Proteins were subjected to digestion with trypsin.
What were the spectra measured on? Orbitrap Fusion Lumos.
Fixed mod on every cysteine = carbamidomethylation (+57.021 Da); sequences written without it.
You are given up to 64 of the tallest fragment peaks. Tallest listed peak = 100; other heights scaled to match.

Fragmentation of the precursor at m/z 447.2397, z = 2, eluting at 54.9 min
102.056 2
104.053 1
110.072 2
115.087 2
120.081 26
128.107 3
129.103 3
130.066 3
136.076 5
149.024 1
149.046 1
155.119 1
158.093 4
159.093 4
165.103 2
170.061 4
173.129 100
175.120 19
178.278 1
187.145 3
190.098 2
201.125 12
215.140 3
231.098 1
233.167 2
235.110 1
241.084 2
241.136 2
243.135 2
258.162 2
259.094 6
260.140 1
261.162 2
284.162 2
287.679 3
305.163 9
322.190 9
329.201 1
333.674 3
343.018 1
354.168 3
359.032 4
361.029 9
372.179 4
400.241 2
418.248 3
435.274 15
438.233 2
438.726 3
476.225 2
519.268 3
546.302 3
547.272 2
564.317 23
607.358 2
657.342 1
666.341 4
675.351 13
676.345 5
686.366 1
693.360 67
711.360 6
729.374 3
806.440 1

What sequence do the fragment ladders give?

With m/z 447.2397 and charge 2+, the precursor has a neutral mass of 892.465 Da.

y series, reading in from the C-terminus, initial value water plus a proton (19.018):
y1 175.120: +156.102 = R
y2 322.190: +147.070 = F
y3 435.274: +113.084 = L/I
y4 564.317: +129.043 = E
y5 693.360: +129.043 = E
y6 806.440: +113.080 = L/I
Delta mass, final y ion to intact peptide (MH+): 87.03 = S

Assigned peptide SLEELFR, theoretical mass 892.465 Da. Note that the steps do not separate L from I.

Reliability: 99%
Marked peaks: {"imm E": 102.056, "imm F": 120.081, "y1-NH3": 158.093, "a2": 173.129, "y1": 175.120, "b2": 201.125, "LE-CO internal": 215.140, "EE-CO internal": 231.098, "LF-CO internal": 233.167, "EE-H2O internal": 241.084, "LE internal": 243.135, "EE internal": 259.094, "LF internal": 261.162, "y2-NH3": 305.163, "y2": 322.190, "LEE-H2O internal": 354.168, "LEE internal": 372.179, "y3-NH3": 418.248, "y3": 435.274, "precursor-H2O^2+": 438.233, "precursor-NH3^2+": 438.726, "y4-H2O": 546.302, "y4": 564.317, "y5-H2O": 675.351, "y5": 693.360, "y6": 806.440}